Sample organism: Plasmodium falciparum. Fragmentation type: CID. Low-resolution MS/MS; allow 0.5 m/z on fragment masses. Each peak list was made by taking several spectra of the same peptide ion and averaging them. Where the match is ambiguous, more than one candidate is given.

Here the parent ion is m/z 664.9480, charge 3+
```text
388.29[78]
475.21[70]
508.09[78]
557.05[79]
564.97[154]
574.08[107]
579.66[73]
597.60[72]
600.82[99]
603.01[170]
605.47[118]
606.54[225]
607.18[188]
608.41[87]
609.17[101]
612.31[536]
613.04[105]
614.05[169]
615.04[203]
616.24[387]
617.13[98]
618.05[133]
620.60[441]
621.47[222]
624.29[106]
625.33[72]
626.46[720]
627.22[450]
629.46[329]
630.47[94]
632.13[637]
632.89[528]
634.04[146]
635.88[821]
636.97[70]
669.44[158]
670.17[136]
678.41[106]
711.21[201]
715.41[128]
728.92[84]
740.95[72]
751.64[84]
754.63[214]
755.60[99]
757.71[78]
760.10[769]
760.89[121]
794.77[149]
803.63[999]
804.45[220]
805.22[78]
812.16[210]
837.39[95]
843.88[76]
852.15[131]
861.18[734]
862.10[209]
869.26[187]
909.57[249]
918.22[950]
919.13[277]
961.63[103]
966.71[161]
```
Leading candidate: ASNDSYENS[Phospho]DVNGAVSKR [50%] / ASNDSYENSDVNGAVS[Phospho]KR [45%]
Too few site-determining ions to place the modification firmly.
Labelled peaks, taking the likeliest candidate:
- b4, 388.29
- b5, 475.21
- y10-H3PO4++, 508.09
- y10++, 557.05
- y11-H3PO4++, 564.97
- y16+++, 612.31
- y11++, 614.05
- y12-H3PO4++, 629.46
- y12++, 678.41
- y13++, 760.10
- y14++, 803.63
- y15++ or b17-H3PO4++, 861.18
- y16++, 918.22
- y17++, 961.63